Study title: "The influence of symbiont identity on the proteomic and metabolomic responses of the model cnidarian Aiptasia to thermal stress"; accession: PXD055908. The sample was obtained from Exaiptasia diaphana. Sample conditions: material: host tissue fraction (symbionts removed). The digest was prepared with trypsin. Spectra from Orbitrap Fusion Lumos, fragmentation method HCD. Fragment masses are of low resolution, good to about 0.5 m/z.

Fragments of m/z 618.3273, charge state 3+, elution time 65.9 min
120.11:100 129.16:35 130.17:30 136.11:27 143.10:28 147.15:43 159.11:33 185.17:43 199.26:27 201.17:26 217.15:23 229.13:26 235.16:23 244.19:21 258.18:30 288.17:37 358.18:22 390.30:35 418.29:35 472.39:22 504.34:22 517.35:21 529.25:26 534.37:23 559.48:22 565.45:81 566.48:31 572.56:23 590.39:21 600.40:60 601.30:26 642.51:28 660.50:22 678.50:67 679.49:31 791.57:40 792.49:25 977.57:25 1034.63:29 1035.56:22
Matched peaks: Imm-F 120.11; y1-H2O 129.16; y1 147.15; b2-H2O 217.15; b2 235.16; b3-H2O 288.17; y4 418.29; b5 534.37; y11-H2O²⁺ 559.48; y5 565.45; y5 iso1 566.48; y13²⁺ or y6-H2O 660.50; y6 678.50; y6 iso1 679.49; y7 791.57; y7 iso1 792.49; y9 977.57; y10 1034.63; y10 iso1 1035.56
Possible sequences:
* FSAVEPSTGGELIFSALK	99%
Modifications: none | Formula: C85H133N19O27 | Monoisotopic mass: 1851.9618 Da | Source protein: Uncharacterized protein (A0A913XKI4) | Precursor neutral mass: 1851.960 Da | Residues whose order the peaks leave open: F1-S2, A3-E5, P6-T8, G10-E11, S15-L17